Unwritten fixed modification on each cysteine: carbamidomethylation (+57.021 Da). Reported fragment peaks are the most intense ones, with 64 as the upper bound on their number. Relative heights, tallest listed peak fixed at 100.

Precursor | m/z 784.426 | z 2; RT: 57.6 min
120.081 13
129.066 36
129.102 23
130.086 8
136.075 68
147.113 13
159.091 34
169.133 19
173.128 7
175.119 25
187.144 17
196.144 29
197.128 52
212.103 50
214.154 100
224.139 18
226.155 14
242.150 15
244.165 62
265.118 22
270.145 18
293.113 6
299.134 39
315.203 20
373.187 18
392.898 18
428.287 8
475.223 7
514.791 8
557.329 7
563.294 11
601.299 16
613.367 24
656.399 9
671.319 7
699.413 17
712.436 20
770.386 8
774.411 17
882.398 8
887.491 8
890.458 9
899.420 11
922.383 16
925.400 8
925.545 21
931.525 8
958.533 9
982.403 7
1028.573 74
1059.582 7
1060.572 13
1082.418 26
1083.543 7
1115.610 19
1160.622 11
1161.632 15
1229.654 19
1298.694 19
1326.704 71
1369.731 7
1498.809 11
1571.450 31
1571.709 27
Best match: QIPNSPFQVEIAPK
Conf.: 0.99
Modifications: none
Formula: C72H114N18O21
Cleavages seen: 11 of 13
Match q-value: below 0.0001
Observed mass: 1566.837 Da
Residues the ladder does not order: Q1-I2, F7-Q8
Matched peaks:
147.113  y1
244.165  y2
315.203  y3
428.287  y4
557.329  y5
656.399  y6
931.525  y8
1028.573  y9
514.791  y9^2+
1115.610  y10
1229.654  y11
1326.704  y12
242.150  b2
129.102  y1-H2O
130.086  y1-NH3
226.155  y2-H2O
224.139  b2-H2O
214.154  a2
299.134  int(PNS)
373.187  int(PFQ)
601.299  int(PFQVE)
671.319  int(PNSPFQ)
120.081  imm(F)
Further peaks fit a co-eluting peptide: SSLYGPTEM[+15.9949]AHTTAIAAVEAASR, charge 3, m/z 784.05; its peaks: y1 175.119, y8 774.411, y9 887.491, y10 958.533, y11 1059.582, y12 1160.622

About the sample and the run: Sample from Schistosoma mansoni. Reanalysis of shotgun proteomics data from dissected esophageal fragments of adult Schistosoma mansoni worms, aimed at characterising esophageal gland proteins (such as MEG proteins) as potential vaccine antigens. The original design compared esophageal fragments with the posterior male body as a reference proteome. Sample conditions: material: esophageal fragment of adult worm; time: adult, 45 days after mouse infection. Proteins were digested with trypsin. The mass spectrometer used for acquisition was Q Exactive HF.